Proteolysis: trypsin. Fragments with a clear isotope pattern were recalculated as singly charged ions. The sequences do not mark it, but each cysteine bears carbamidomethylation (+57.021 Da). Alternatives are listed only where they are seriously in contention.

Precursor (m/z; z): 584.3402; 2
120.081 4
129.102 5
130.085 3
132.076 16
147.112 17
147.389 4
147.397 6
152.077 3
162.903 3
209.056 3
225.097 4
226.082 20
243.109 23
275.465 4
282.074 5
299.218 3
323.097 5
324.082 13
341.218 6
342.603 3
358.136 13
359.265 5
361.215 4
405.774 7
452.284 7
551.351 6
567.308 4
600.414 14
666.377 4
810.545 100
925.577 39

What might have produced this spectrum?
NQDPILQVLK
Match confidence: near certain
Close rivals: -

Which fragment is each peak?
mz,ion
147.112,y1 +K
359.265,y3 +VL
600.414,y5 +LQ
810.545,y7 +PI
405.774,y7^2
925.577,y8 +D
243.109,b2 +NQ
358.136,b3 +D
129.102,y1-H2O
130.085,y1-NH3
225.097,b2-H2O
226.082,b2-NH3
341.218,LQV internal
452.284,PILQ internal

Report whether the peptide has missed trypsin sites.
No missed sites.